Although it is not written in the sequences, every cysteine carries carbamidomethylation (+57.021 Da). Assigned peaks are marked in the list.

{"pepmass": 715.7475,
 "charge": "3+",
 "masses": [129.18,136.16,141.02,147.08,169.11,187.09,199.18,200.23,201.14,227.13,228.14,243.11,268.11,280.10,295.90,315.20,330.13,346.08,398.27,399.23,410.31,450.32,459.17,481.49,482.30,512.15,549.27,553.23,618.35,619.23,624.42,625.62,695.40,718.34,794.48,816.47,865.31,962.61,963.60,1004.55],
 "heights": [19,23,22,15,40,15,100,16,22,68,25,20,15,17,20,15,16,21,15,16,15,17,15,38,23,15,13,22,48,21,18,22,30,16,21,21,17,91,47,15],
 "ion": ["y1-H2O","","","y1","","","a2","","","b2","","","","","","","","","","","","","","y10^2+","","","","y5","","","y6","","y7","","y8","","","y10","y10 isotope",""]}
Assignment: LLLSEEASLNIPAVAAAHVVK (fairly high, 90%)
Calculated monoisotopic mass: 2144.2205 Da | Error: +0.1 ppm | Intensity explained: 45% | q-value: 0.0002 | Protein match: Rho GTPase-activating protein 33 (Arhgap33, D4A9G6) | Residues: 244-264 | Precursor neutral mass: 2144.221 Da | Order taken from the database: L3-I11, P12-A13, A17-V20

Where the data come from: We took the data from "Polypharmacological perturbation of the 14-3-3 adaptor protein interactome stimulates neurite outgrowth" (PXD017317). Sample origin: Rattus norvegicus. Experimental condition: material: cortical neuron lysate; time: 7 days in vitro; extract: GST-14-3-3 epsilon pull-down. Protease for the digest: trypsin. For these measurements the instrument was Orbitrap Fusion. Fragment tolerance: 0.5 m/z.